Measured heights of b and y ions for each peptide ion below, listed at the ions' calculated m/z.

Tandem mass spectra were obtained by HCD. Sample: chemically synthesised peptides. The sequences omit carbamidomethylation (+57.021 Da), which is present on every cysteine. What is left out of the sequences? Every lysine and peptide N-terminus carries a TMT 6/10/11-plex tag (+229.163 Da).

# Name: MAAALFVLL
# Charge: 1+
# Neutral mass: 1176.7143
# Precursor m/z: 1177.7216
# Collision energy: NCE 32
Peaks
245.186(1) (y2)
361.211(18) (b1)
432.248(26) (b2)
503.285(49) (b3)
574.322(98) (b4)
687.406(100) (b5)
834.474(89) (b6)
933.543(50) (b7)
1046.627(13) (b8)
//

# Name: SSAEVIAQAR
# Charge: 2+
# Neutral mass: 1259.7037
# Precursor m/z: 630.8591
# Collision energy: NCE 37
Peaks
175.119(68) (y1)
246.156(10) (y2)
317.202(25) (b1)
374.215(7) (y3)
404.234(16) (b2)
445.252(14) (y4)
475.271(15) (b3)
558.336(11) (y5)
604.314(82) (b4)
657.404(26) (y6)
703.382(100) (b5)
786.447(9) (y7)
816.466(37) (b6)
857.484(11) (y8)
887.504(26) (b7)
944.516(20) (y9)
1015.562(9) (b8)
//

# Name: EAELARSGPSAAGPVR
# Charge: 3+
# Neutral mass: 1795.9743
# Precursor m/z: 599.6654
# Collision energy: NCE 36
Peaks
175.119(76) (y1)
359.213(15) (b1)
371.240(5) (y3)
377.714(12) (y8++)
406.225(3) (y9++)
428.262(13) (y4)
430.250(7) (b2)
450.261(25) (b6++)
493.777(6) (b7++)
499.299(50) (y5)
522.288(4) (b8++)
559.292(42) (b3)
563.310(8) (y12++)
570.336(16) (y6)
614.330(8) (b10++)
619.852(31) (y13++)
649.849(33) (b11++)
657.368(18) (y7)
672.377(33) (b4)
684.373(12) (y14++)
685.367(26) (b12++)
713.878(100) (b13++)
719.892(37) (y15++)
743.414(21) (b5)
754.421(25) (y8)
762.404(22) (b14++)
811.442(35) (y9)
811.939(37) (b15++)
898.474(41) (y10)
//

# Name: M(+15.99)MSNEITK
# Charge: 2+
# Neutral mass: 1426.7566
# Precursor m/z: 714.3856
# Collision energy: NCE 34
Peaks
376.276(95) (y1)
377.206(35) (b1)
477.323(100) (y2)
508.246(26) (b2)
590.407(74) (y3)
595.278(11) (b3)
709.321(13) (b4)
719.450(46) (y4)
833.493(38) (y5)
838.364(29) (b5)
920.525(49) (y6)
951.448(19) (b6)
1051.566(25) (y7)
//

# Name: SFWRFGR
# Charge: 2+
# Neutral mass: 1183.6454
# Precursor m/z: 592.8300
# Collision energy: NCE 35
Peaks
175.119(100) (y1)
232.140(16) (y2)
317.202(77) (b1)
361.198(9) (y5++)
379.209(44) (y3)
403.729(51) (b4++)
464.271(89) (b2)
477.263(12) (b5++)
505.774(38) (b6++)
650.350(54) (b3)
721.389(11) (y5)
806.451(15) (b4)
//

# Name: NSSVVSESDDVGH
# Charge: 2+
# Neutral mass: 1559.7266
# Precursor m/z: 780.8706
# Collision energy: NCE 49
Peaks
156.077(100) (y1)
213.098(50) (y2)
312.167(3) (y3)
344.213(22) (b1)
431.245(24) (b2)
518.277(62) (b3)
617.346(38) (b4)
716.414(11) (b5)
803.446(4) (b6)
932.489(1) (b7)
1249.575(1) (b10)
//

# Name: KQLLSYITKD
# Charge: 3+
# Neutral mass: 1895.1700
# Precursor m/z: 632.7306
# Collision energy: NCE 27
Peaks
414.789(50) (b3++)
471.331(100) (b4++)
514.847(50) (b5++)
592.350(75) (y3)
596.379(75) (b6++)
652.921(75) (b7++)
705.434(25) (y4)
955.530(25) (y6)
//

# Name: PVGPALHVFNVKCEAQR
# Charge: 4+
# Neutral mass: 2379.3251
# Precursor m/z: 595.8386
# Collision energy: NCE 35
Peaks
175.119(15) (y1)
374.215(5) (y3)
426.291(6) (b2)
451.276(35) (b7++)
483.313(20) (b3)
500.811(9) (b8++)
503.257(1) (y4)
510.777(4) (y6++)
539.622(18) (y11+++)
560.311(6) (y7++)
573.355(4) (b12+++)
574.345(9) (b9++)
580.366(11) (b4)
617.332(19) (y8++)
631.366(4) (b10++)
633.347(2) (y14+++)
651.403(51) (b5)
663.288(3) (y5)
669.713(3) (b14+++)
690.866(100) (y9++)
736.078(3) (b16+++)
740.401(77) (y10++)
764.487(73) (b6)
808.930(28) (y11++)
865.472(5) (y12++)
900.991(4) (y13++)
949.517(2) (y14++)
978.028(4) (y15++)
1020.546(2) (y6)
1027.562(2) (y16++)
1380.726(3) (y9)
//

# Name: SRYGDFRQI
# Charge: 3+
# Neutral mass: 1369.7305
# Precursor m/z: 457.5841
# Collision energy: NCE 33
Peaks
132.102(4) (y1)
237.155(14) (b2++)
260.160(2) (y2)
317.202(2) (b1)
318.687(1) (b3++)
347.198(2) (b4++)
404.711(100) (b5++)
416.262(4) (y3)
449.725(1) (y7++)
478.245(12) (b6++)
527.775(2) (y8++)
556.296(13) (b7++)
563.330(40) (y4)
678.357(6) (y5)
735.378(7) (y6)
808.415(1) (b5)
898.442(3) (y7)
//

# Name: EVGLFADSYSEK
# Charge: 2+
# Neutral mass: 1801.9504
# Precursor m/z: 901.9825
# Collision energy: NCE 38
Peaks
359.213(100) (b1)
376.276(48) (y1)
458.281(33) (b2)
505.318(13) (y2)
515.303(50) (b3)
592.350(22) (y3)
628.387(34) (b4)
755.414(8) (y4)
775.455(16) (b5)
842.446(25) (y5)
846.492(6) (b6)
957.473(7) (y6)
961.519(18) (b7)
1028.510(8) (y7)
1048.551(4) (b8)
1175.578(6) (y8)
1211.615(2) (b9)
1288.662(1) (y9)
1298.647(1) (b10)
1345.684(3) (y10)
1427.689(1) (b11)
1444.752(1) (y11)
//

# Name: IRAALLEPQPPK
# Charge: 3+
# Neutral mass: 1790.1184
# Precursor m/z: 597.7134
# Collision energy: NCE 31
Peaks
237.168(4) (y2++)
285.700(57) (b3++)
376.276(27) (y1)
377.760(2) (b5++)
398.250(14) (y5++)
434.303(8) (b6++)
473.328(31) (y2)
498.824(55) (b7++)
547.350(25) (b8++)
570.393(100) (b3)
611.379(82) (b9++)
659.906(3) (b10++)
698.440(2) (y4)
754.514(3) (b5)
795.493(14) (y5)
867.598(8) (b6)
996.640(49) (b7)
1221.740(18) (y9)
//

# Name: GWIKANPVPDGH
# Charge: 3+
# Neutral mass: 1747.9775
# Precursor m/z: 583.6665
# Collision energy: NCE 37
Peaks
156.077(32) (y1)
213.098(26) (y2)
287.192(2) (b1)
328.125(5) (y3)
425.178(31) (y4)
472.310(15) (b4++)
507.829(14) (b5++)
564.850(100) (b6++)
586.355(3) (b3)
613.377(25) (b7++)
662.911(36) (b8++)
768.951(9) (b10++)
797.461(14) (b11++)
1128.693(3) (b6)
//